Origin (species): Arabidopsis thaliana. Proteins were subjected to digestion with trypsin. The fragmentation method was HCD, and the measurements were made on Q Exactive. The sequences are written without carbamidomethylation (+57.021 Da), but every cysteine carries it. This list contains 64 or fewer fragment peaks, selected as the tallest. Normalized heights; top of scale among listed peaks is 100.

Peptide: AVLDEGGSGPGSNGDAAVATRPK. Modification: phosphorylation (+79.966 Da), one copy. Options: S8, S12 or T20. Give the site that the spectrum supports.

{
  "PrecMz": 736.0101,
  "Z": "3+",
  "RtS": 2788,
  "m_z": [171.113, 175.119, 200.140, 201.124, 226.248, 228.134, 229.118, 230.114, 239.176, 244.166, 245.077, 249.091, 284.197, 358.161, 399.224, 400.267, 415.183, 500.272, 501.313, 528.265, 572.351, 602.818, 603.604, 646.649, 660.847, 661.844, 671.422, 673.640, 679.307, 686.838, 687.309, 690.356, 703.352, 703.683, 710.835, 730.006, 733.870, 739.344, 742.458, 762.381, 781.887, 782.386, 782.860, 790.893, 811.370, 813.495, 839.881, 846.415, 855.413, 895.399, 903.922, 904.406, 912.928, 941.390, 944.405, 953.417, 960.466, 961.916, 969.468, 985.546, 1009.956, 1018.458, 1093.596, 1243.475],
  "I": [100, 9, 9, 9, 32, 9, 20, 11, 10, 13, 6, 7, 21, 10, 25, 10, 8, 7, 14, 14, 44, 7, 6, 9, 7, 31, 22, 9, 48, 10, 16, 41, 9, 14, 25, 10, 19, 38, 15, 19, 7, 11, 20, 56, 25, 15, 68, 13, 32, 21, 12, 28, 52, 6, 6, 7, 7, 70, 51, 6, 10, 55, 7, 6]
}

Modification at S12 explains y14^2 at 710.835 and y15^2 at 739.344; modification at S8 does not. S12, not T20, is consistent with y5 at 572.351, y6 at 671.422 and y8 at 813.495. Modified at S12: AVLDEGGSGPGS(+79.97)NGDAAVATRPK.

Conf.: 0.99
Fragment annotation: 171.113 b2 | 201.124 LD-28 internal | 229.118 LD internal | 244.166 y2 | 245.077 DE internal | 284.197 b3 | 358.161 LDE internal | 399.224 b4 | 400.267 y3 | 415.183 LDEG internal | 500.272 a5 | 501.313 y4 | 528.265 b5 | 572.351 y5 | 661.844 y14-98^2 | 671.422 y6 | 679.307 y21^3 | 690.356 y15-98^2 | 703.352 precursor-98^3 | 703.683 precursor-98^3+i | 710.835 y14^2 | 730.006 precursor-18^3 | 733.870 y16-98^2 | 739.344 y15^2 | 742.458 y7 | 762.381 y17-98^2 | 782.860 y16^2 | 790.893 y18-98^2 | 811.370 y17^2 | 813.495 y8 | 839.881 y18^2 | 855.413 y19-98^2 | 895.399 y19-18^2 | 904.406 y19^2 | 912.928 y20-98^2 | 961.916 y20^2 | 969.468 y21-98^2 | 985.546 y10 | 1018.458 y21^2